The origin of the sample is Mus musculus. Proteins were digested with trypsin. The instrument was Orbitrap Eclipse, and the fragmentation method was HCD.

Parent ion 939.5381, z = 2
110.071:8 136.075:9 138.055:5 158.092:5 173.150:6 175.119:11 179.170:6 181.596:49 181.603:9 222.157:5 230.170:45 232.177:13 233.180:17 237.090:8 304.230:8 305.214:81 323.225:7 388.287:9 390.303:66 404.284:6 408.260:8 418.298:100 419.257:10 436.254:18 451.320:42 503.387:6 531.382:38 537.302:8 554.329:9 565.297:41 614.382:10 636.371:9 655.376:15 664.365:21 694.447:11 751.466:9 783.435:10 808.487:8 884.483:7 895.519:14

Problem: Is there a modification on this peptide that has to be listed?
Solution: Yes, the following: a TMTpro tag on the N-terminus and a TMTpro tag on K13.

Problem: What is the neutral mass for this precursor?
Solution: 1877.062 Da. Working: subtract the proton mass 1.00728 from the m/z, then multiply by 2.

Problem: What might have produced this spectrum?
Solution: (tmtpro)-IIYGGSVTGATCK(tmtpro)
Confidence: near certain, 99%

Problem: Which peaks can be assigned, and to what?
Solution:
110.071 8 ?
136.075 9 imm. Y
138.055 5 ?
158.092 5 ?
173.150 6 ?
175.119 11 ?
179.170 6 ?
181.596 49 ?
181.603 9 ?
222.157 5 ?
230.170 45 ?
232.177 13 ?
233.180 17 ?
237.090 8 ?
304.230 8 ?
305.214 81 whole tag
323.225 7 ?
388.287 9 ?
390.303 66 a_1
404.284 6 ?
408.260 8 ?
418.298 100 b_1
419.257 10 ?
436.254 18 ?
451.320 42 y_1
503.387 6 a_2
531.382 38 b_2
537.302 8 y_2-NH3
554.329 9 y_2
565.297 41 ?
614.382 10 ?
636.371 9 ?
655.376 15 y_3
664.365 21 ?
694.447 11 b_3
751.466 9 b_4
783.435 10 y_5
808.487 8 b_5
884.483 7 y_6
895.519 14 b_6